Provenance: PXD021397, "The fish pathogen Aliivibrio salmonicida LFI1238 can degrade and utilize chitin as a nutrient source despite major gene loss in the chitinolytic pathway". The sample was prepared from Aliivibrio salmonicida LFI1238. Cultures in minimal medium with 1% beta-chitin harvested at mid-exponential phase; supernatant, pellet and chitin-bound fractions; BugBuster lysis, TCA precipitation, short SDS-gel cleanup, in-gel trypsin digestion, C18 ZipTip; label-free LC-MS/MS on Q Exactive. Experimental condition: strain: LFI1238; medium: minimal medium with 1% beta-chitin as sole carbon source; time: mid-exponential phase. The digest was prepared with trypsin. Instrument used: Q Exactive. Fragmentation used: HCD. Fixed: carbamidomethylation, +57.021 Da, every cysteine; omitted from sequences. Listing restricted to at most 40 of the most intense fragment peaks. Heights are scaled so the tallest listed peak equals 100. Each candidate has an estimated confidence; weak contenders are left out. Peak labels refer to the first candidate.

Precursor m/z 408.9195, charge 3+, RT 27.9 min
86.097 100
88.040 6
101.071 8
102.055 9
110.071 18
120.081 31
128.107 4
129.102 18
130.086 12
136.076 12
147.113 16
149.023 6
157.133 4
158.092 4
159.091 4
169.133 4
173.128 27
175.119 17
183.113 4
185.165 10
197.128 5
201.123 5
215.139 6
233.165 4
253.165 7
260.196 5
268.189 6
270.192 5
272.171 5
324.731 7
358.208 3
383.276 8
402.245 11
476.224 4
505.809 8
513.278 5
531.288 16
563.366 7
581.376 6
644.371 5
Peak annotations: immonium L/I 86.097; immonium Q 101.071; immonium E 102.055; y1-NH3+ 158.092; y1+ 175.119; internal TL-H2O 197.128; internal TL 215.139; b2-NH3+ 253.165; b2+ 270.192; b3+ 383.276; y3+ 402.245; y4-H2O+ 513.278; y4+ 531.288; b5-H2O+ 563.366; b5+ 581.376; y5+ 644.371
Hits:
1. LRLPTLEQVR, 99%
Mass error: +1.4 ppm
Bond coverage: 6 of 9
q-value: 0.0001
From protein: Membrane protein (VSAL_I1074, B6EIW5)
Protein positions: 129-138
Measured neutral mass: 1223.737 Da